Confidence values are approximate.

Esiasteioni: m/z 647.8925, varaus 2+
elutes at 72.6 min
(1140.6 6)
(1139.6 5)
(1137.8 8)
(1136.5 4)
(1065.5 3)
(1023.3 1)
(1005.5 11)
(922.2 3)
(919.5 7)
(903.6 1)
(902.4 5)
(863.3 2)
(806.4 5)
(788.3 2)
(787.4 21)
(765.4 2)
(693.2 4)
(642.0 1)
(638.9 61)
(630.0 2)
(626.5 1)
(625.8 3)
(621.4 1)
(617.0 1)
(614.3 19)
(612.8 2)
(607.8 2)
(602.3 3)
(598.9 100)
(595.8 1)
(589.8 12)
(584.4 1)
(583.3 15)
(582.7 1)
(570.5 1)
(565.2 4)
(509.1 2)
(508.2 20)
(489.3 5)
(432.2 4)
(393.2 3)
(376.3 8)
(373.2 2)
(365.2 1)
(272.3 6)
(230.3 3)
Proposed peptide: (tmt)-YDGQLLK(tmt)
Estimated probability: 99%
Modifications: a TMT 6/10/11-plex tag on the N-terminus and a TMT 6/10/11-plex tag on K7
Elemental formula: C54[13C]8H101N11[15N]2O16
Calculated mass: 1293.7698 Da
Precursor error: +0.5 ppm
Share of listed intensity explained: 38%
Cleavages seen: 6 of 6
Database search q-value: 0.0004
Species: Mus musculus
Precursor neutral mass: 1293.770 Da
What each peak is:
376.3,y1
393.2,b1
489.3,y2
508.2,b2
509.1,b2 isotope
565.2,b3
602.3,y3
638.9,prec-H2O²⁺
693.2,b4
787.4,y5
806.4,b5
919.5,b6

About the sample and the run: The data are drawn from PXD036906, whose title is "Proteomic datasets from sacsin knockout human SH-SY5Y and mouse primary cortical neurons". The sample under study is from Mus musculus. The peptides result from digestion with trypsin. Which fragmentation method? CID. The fragment scans are low resolution (about ±0.5 m/z).